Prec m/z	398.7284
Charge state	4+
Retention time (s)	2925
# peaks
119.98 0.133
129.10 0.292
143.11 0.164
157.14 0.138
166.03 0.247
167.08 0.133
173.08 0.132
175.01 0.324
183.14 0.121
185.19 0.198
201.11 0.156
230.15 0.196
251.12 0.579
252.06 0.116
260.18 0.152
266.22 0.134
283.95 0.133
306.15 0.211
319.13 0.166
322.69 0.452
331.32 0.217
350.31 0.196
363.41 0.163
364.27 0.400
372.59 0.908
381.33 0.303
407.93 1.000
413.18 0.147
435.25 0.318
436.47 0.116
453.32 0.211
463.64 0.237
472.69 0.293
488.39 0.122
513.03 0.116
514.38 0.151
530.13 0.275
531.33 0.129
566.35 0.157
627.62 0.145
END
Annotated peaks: y_1 = 175.01; y_2 = 331.32; y_5²⁺ = 322.69; y_7²⁺ = 407.93; b_2 = 251.12; b_3 = 364.27; b_4 = 435.25; y_1-H2O = 157.14
Leading candidate: IHLAVDEAVLAERR [99%]
PTMs: none
Molecular formula: C69H118N22O21
Monoisotopic mass: 1590.8842 Da
Precursor mass error: +0.2 ppm
Share of listed intensity explained: 35%
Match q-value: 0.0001
Protein's organism: Methylorubrum extorquens

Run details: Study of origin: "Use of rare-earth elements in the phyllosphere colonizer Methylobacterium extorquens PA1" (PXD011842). Sample organism: Methylorubrum extorquens PA1. The study examines how rare-earth elements such as La3+ regulate methanol dehydrogenases and other proteins in the phyllosphere bacterium Methylobacterium extorquens PA1. Proteomes of bacteria recovered from Arabidopsis thaliana leaves (in planta) were compared with those of bacteria grown on plates, and La3+-regulated proteins were identified in defined media. Sample details: strain: PA1; material: bacterial cells. Digest: trypsin. Peptides were fragmented with HCD and the spectra were recorded on Orbitrap Fusion. Fragments were measured at unit resolution, so match them within 0.5 m/z.